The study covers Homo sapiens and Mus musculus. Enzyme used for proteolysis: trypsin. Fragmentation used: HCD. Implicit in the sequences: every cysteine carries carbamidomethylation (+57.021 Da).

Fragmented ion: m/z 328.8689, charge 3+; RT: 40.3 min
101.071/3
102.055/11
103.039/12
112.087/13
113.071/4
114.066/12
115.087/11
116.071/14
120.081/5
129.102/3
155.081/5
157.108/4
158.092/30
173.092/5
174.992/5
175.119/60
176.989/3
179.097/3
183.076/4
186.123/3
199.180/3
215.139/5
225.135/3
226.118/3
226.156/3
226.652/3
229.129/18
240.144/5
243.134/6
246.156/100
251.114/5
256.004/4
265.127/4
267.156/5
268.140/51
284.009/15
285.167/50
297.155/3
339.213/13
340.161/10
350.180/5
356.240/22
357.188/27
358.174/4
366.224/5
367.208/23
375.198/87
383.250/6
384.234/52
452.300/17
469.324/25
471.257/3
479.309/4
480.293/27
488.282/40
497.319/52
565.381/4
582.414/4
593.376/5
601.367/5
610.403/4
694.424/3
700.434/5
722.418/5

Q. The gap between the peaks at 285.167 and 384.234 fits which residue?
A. For a gap of 99.067, the match is valine (V), with residue mass 99.068.

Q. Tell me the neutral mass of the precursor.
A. The m/z less the proton mass (1.00728), all multiplied by 3, is 983.585 Da.

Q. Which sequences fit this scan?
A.
1. QRVLLEAR (prob. 99%)

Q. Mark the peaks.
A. 246.156 y2; 375.198 y3; 175.119 y1; 384.234 b3; 497.319 b4; 268.140 b2-NH3; 285.167 b2; 488.282 y4; 158.092 y1-NH3; 357.188 y3-H2O; 480.293 b4-NH3; 469.324 a4; 367.208 b3-NH3; 356.240 a3; 229.129 y2-NH3; 112.087 R-NH3 immonium; 102.055 E immonium; 243.134 int LE; 215.139 int LE-CO; 722.418 b6-NH3; 267.156 b2-H2O; 700.434 y6; 601.367 y5; 593.376 b5-NH3; 366.224 b3-H2O; 358.174 y3-NH3; 610.403 b5; 157.108 y1-H2O; 479.309 b4-H2O; 101.071 a1; 179.097 y3-H2O++; 471.257 y4-NH3

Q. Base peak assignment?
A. The peak at m/z 246.156 is assigned to y2, which represents the last 2 residues (AR), charge 1+.